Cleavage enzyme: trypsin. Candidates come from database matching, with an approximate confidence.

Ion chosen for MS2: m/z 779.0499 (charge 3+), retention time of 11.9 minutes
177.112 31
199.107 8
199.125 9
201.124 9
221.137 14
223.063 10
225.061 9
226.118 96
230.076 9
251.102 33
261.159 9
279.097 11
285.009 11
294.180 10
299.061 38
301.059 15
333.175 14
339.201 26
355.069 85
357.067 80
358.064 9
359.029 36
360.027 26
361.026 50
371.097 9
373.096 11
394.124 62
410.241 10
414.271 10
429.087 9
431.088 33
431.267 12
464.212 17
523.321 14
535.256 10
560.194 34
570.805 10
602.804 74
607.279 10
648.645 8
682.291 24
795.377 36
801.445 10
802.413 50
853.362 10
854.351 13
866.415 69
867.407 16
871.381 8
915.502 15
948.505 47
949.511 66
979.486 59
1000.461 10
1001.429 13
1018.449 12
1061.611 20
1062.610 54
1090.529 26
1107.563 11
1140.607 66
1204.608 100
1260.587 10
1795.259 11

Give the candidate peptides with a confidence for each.
DNDNTPTLFLPQIALM[Oxidation]AMGEK (near certain)

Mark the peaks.
230.076  b2
333.175  y3
339.201  internal LPQ
410.241  internal PQIA
464.212  y4
523.321  internal PQIAL
535.256  y5
560.194  b5
570.805  y11-CH4SO(2+)
602.804  y11(2+)
682.291  y6
795.377  y7
802.413  y8-CH4SO
853.362  b8-H2O
854.351  b8-NH3
866.415  y8
871.381  b8
915.502  y9-CH4SO
979.486  y9
1001.429  b9-NH3
1018.449  b9
1090.529  y10-NH3
1107.563  y10
1140.607  y11-CH4SO
1204.608  y11

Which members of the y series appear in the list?
y3, y4, y5, y6, y7, y8, y9, y10 and y11.

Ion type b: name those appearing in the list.
b2, b5, b8 and b9.

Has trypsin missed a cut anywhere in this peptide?
No missed cleavages.